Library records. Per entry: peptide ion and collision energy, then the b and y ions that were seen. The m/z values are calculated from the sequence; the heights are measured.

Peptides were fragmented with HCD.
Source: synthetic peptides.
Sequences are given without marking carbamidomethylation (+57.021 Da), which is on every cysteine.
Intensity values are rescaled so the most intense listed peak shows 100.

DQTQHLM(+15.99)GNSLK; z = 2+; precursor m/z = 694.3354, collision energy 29
147.1128 53 y1
244.0928 100 b2
260.1969 17 y2
345.1405 27 b3
347.2289 23 y3
458.2395 23 y8++
461.2718 10 y4
518.2933 33 y5
522.2687 10 y9++
564.7405 13 b10++
572.7926 63 y10++
610.2579 40 b5
636.8219 47 y11++
665.3287 43 y6
723.3420 33 b6
778.4128 50 y7
870.3774 27 b7
915.4717 80 y8
1041.4418 17 b9
1043.5303 20 y9
1128.4739 27 b10
1144.5779 33 y10
1241.5579 20 b11

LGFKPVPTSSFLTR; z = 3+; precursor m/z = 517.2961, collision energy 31
171.1128 23 b2
175.1190 13 y1
268.6632 8 y4++
276.1666 24 y2
312.1792 2 y5++
318.1812 2 b3
321.7023 5 b6++
370.2287 17 b7++
389.2507 53 y3
420.7525 8 b8++
454.7455 25 y8++
536.3191 52 y4
543.3289 6 b5
616.8535 5 y11++
623.3511 59 y5
642.3973 100 b6
690.3877 2 y12++
710.3832 100 y6
718.8984 7 y13++
811.4308 41 y7
840.4978 10 b8
908.4836 21 y8
927.5298 4 b9
1014.5618 5 b10
1104.6047 19 y10

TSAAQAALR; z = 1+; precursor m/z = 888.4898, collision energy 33
175.1190 100 y1
260.1241 22 b3
331.1612 21 b4
359.2401 16 y3
430.2773 12 y4
459.2198 23 b5
530.2569 31 b6
601.2940 26 b7
629.3729 11 y6

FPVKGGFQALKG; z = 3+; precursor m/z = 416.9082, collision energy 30
159.1128 43 y3++
204.1343 100 y2
245.1284 14 b2
293.6710 10 b6++
317.2183 24 y3
360.7056 6 y7++
388.2554 54 y4
453.2638 81 y9++
502.7980 34 y10++
516.3140 17 y5
529.3133 11 b5
551.3244 79 y11++
586.3348 13 b6
663.3824 9 y6
720.4039 11 y7
777.4254 71 y8
905.5203 54 y9
932.4988 6 b9
1004.5887 4 y10

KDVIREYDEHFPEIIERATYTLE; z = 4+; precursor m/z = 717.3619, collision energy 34
148.0604 100 y1
244.1292 3 b2
261.1445 35 y2
362.1922 2 y3
429.2106 2 b10+++
478.2334 1 b11+++
510.2614 3 b8++
553.5985 4 b13+++
574.7828 4 b9++
591.2932 1 b14+++
626.3032 1 y5
643.3122 78 b10++
709.3408 3 y17+++
716.8464 98 b11++
724.0358 1 b17+++
747.7148 2 b18+++
765.3728 4 b12++
781.3973 11 b19+++
791.4116 2 y13++
829.8941 9 b13++
835.7518 12 b20+++
853.4414 2 y7
869.4344 15 b21+++
886.4361 3 b14++
904.4887 2 b7
982.4840 3 y8
1019.5156 15 b8
1095.5681 4 y9
1148.5582 10 b9
1171.5924 2 b19++
1208.6521 2 y10
1253.1240 2 b20++
1285.6172 3 b10
1303.6479 3 b21++
1432.6855 3 b11
1434.7474 1 y12

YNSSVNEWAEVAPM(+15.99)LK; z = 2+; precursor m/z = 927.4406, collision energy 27
147.1128 3 y1
260.1969 3 y2
278.1135 27 b2
365.1456 11 b3
407.2323 1 y3
452.1776 5 b4
504.2850 100 y4
551.2460 8 b5
575.3221 67 y5
665.2889 5 b6
674.3906 22 y6
788.8875 3 y14++
794.3315 11 b7
803.4332 31 y7
874.4703 57 y8
980.4108 6 b8
1051.4480 4 b9
1060.5496 55 y9
1180.4906 4 b10
1189.5922 26 y10
1279.5590 6 b11
1303.6351 61 y11
1350.5961 7 b12
1402.7035 12 y12
1489.7356 9 y13
1576.7676 12 y14

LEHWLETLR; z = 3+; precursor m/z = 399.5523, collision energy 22
175.1190 16 y1
195.1290 7 y3++
243.1339 5 b2
259.6503 1 y4++
283.6397 7 b4++
288.2030 19 y2
316.1923 2 y5++
340.1818 6 b5++
380.1928 20 b3
389.2507 100 y3
404.7030 16 b6++
409.2320 4 y6++
455.2269 2 b7++
477.7614 25 y7++
518.2933 92 y4
542.2827 74 y8++
566.2722 24 b4
631.3774 17 y5
679.3562 21 b5
808.3988 6 b6
817.4567 20 y6

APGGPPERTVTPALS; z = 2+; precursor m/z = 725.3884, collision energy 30
169.0972 33 b2
219.1339 22 y2
226.1186 4 b3
283.1401 14 b4
380.1928 3 b5
387.2238 65 y4
481.7563 6 b10++
488.2715 11 y5
532.2802 27 b11++
580.8066 39 b12++
584.3220 16 y11++
616.3251 100 b13++
672.8671 43 b14++
689.8699 8 y14++
962.5054 21 b10
1063.5531 77 b11
1070.5841 7 y10
1160.6058 3 b12
1167.6368 12 y11
1231.6429 37 b13
1281.6797 13 y13

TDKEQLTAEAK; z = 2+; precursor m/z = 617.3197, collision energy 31
147.1128 25 y1
217.0819 11 b2
218.1499 61 y2
345.1768 11 b3
347.1925 13 y3
418.2296 17 y4
444.2271 3 b8++
474.2195 30 b4
508.7484 4 b9++
509.2824 100 y9++
519.2773 35 y5
544.2669 3 b10++
566.7958 33 y10++
602.2780 12 b5
632.3614 31 y6
715.3621 11 b6
760.4199 42 y7
816.4098 7 b7
887.4469 6 b8
889.4625 74 y8
1016.4895 18 b9
1017.5575 16 y9
1087.5266 8 b10

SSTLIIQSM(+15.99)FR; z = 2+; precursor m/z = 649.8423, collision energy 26
175.1190 2 y1
276.1190 12 b3
322.1874 4 y2
389.2031 34 b4
399.2024 3 y6++
455.7444 2 y7++
469.2228 6 y3
502.2871 25 b5
512.2864 2 y8++
556.2548 25 y4
615.3712 5 b6
684.3134 48 y5
797.3975 100 y6
910.4815 52 y7
1023.5656 12 y8
1124.6133 2 y9

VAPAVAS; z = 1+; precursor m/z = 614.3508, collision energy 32
171.1128 17 b2
177.0870 3 y2
268.1656 100 b3
276.1554 9 y3
339.2027 86 b4
347.1925 2 y4
438.2711 26 b5
444.2453 68 y5
509.3082 10 b6
515.2824 4 y6

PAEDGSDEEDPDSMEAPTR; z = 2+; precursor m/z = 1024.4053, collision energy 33
169.0972 18 b2
175.1190 4 y1
298.1397 20 b3
373.2194 27 y3
413.1667 26 b4
444.2565 24 y4
470.1881 3 b5
557.2202 4 b6
573.2991 8 y5
672.2471 15 b7
704.3396 6 y6
791.3716 27 y7
801.2897 6 b8
906.3986 4 y8
930.3323 7 b9
1003.4513 100 y9
1045.3593 25 b10
1118.4783 21 y10
1247.5209 13 y11
1257.4390 3 b12
1376.5635 10 y12
1491.5905 7 y13
1578.6224 3 y14
1635.6439 6 y15
1750.6708 3 y16